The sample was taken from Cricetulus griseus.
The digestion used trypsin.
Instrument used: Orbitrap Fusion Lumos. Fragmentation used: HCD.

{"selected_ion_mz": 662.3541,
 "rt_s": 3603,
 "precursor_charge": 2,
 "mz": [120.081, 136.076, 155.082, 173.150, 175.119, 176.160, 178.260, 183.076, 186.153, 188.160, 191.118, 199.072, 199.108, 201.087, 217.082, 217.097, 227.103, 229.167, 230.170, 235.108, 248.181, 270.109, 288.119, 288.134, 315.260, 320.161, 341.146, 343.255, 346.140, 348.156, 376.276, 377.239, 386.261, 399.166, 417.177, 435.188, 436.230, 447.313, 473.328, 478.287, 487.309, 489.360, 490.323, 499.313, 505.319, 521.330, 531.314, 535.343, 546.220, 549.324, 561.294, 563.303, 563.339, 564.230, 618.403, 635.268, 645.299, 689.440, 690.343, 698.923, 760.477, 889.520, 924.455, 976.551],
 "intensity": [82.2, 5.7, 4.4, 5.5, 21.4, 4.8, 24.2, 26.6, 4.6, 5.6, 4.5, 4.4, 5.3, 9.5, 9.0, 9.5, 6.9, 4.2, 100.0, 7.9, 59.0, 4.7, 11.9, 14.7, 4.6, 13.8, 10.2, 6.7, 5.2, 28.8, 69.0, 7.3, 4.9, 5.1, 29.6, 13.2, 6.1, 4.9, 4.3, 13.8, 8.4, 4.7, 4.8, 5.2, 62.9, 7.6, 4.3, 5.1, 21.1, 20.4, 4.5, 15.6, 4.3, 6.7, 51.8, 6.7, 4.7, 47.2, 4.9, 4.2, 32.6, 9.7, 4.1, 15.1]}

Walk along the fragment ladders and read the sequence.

For the precursor at m/z 662.3541 in charge state 2+, the neutral mass is 1322.694 Da.

The y series goes from the C-terminus, and its starting value is water plus a proton (19.018):
y1 376.276: +357.258 = K(+229.16)
y2 505.319: +129.043 = E
y3 618.403: +113.084 = L/I
y4 689.440: +71.037 = A
y5 760.477: +71.037 = A
y6 889.520: +129.043 = E
y7 976.551: +87.031 = S
Remainder from the last y ion to MH+: 347.15 = an unresolved gap

b ions in order from the N-terminus, measured from a proton (1.007):
b2 201.087: +200.080 = maybe A + E; order not shown
b3 348.156: +147.069 = F
b4 435.188: +87.032 = S
b5 564.230: +129.042 = E
b6 635.268: +71.038 = A

Partial sequence: {200.080}FSEAALEK[+229.1629]. L = Leu or Ile.

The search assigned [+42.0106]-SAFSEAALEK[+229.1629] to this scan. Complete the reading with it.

[+42.0106]-SA accounts for the 200.080 gap (calc. 200.080).
Total: 1322.692 Da calculated, 1322.694 Da from the precursor.

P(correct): 0.99
What each peak is: 376.276 y1, 505.319 y2, 618.403 y3, 689.440 y4, 760.477 y5, 889.520 y6, 976.551 y7, 201.087 b2, 348.156 b3, 435.188 b4, 564.230 b5, 635.268 b6, 487.309 y2-H2O, 183.076 b2-H2O, 417.177 b4-H2O, 546.220 b5-H2O, 320.161 a3, 199.072 int. SE-H2O, 217.082 int. SE, 217.097 int. FS-H2O, 235.108 int. FS, 270.109 int. SEA-H2O, 288.119 int. SEA, 120.081 Imm-F, 230.170 cleaved tag